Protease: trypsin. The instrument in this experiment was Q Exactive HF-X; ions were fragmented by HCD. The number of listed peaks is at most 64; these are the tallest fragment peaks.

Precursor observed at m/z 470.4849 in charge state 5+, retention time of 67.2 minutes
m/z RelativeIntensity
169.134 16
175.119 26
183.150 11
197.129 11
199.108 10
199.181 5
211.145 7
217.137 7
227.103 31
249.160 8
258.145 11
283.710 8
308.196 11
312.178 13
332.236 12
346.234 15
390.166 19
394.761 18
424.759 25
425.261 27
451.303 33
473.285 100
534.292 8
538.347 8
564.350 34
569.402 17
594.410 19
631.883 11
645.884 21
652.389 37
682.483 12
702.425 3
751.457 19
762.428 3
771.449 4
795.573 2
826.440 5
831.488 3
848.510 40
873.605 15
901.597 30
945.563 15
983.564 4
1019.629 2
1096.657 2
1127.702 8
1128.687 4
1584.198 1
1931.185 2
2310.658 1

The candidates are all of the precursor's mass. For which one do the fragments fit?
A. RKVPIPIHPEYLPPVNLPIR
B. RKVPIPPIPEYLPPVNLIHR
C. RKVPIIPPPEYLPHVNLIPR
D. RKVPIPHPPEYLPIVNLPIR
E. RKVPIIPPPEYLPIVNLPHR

Result: B, RKVPIPPIPEYLPPVNLIHR.

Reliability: confident
Assignments: 473.285 y8++, 848.510 y7, 652.389 y5, 564.350 b10++, 451.303 b8++, 227.103 internal PE, 901.597 b8, 425.261 y3, 175.119 y1, 424.759 y7++, 645.884 b11++, 594.410 b5, 390.166 internal PEY, 751.457 y6, 394.761 b7++, 169.134 internal VP-CO, 945.563 y8, 346.234 b6++, 873.605 a8, 312.178 y2, 197.129 internal VP, 308.196 internal PIP, 183.150 internal PI-CO, 199.108 internal PE-CO, 538.347 y4, 1127.702 b10, 534.292 internal PPIPE, 211.145 internal PI, 831.488 y7-NH3, 702.425 b12++, 1096.657 y19++